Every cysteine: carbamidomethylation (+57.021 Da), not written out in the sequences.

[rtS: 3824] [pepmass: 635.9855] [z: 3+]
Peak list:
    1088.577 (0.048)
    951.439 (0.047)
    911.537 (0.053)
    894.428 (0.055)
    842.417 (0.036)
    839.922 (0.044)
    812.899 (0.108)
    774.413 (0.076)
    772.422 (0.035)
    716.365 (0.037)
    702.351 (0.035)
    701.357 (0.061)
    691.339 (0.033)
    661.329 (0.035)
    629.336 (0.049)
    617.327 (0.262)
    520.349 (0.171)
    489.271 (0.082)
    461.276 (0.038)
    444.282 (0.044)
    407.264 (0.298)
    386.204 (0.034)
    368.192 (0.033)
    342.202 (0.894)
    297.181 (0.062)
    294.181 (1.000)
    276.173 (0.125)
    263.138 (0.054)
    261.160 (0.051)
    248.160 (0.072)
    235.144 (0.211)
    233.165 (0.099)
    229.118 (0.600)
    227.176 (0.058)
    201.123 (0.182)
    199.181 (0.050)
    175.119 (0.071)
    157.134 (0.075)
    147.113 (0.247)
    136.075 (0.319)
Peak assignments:
147.113  y1 +K
701.357  y11++
261.160  b2 +FI
661.329  b5 +DER
774.413  b6 +L
691.339  y6-H2O
233.165  a2
136.075  imm(Y)
Best candidate: FIDERLLM(ox)YSFVNDK
Assignment confidence: weak, 40%
Also possible: (+26)-SLNKEHPNQEVVDNTR [very weak, 5%]
Neutral mass: 1904.935 Da

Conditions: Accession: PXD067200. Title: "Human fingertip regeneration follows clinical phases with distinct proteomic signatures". Sample organism: Homo sapiens. The protease here was trypsin. Tandem mass spectra were obtained on Q Exactive HF.